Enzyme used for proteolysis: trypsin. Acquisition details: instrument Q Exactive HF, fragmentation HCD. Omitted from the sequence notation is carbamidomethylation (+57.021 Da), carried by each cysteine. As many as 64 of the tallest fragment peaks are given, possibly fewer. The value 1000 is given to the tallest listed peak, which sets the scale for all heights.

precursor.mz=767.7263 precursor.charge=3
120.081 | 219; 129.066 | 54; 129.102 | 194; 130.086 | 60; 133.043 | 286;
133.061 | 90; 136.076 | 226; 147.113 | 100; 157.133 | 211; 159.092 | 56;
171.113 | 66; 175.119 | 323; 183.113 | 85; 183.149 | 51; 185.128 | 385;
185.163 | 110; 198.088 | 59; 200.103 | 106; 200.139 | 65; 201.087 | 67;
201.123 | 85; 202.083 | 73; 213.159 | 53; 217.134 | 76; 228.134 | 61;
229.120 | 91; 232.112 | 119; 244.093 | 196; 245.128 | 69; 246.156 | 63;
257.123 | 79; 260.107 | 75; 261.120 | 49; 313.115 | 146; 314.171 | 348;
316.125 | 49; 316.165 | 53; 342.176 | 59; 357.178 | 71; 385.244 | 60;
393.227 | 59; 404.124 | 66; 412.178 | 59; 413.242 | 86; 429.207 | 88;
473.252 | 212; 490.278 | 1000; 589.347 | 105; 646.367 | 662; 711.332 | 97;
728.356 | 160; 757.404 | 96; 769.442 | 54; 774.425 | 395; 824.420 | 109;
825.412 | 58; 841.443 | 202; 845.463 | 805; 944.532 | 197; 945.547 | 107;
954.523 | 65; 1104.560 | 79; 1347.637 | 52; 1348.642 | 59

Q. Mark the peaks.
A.
ion	m/z
y1	175.119
y2	246.156
y3	393.227
y4	490.278
y5	589.347
y6	646.367
y7	774.425
y8	845.463
y9	944.532
y10	1104.560
y12	1347.637
b2	185.128
b3	314.171
b4	413.242
b7	728.356
b8	841.443
b9	954.523
y4-NH3	473.252
y7-NH3	757.404
b7-NH3	711.332
b8-NH3	824.420
a2	157.133
a4	385.244
internal-VA	171.113
internal-AQ	200.103
internal-NI-CO	200.139
internal-AE	201.087
internal-EV-CO	201.123
internal-SN	202.083
internal-PF-CO	217.134
internal-NI	228.134
internal-EV	229.120
internal-CV-CO	232.112
internal-DQ	244.093
internal-PF	245.128
internal-AQG	257.123
internal-CV	260.107
internal-SNN	316.125
internal-PFA	316.165
internal-NNI	342.176
internal-IDQ	357.178
internal-DQC	404.124
internal-SNNI	429.207
imm F	120.081
imm C(cam)	133.043
y12 M+1	1348.642

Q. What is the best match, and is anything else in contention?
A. LAEVSNNIIDQCVAQGVPFAR
How sure: near certain

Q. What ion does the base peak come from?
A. The peak at m/z 490.278 is the ion y4, which here means the last 4 residues (PFAR), charge 1+.

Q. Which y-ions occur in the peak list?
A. y1, y2, y3, y4, y5, y6, y7, y8, y9, y10 and y12.

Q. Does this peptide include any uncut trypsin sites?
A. No, none.

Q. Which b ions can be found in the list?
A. b2, b3, b4, b7, b8 and b9.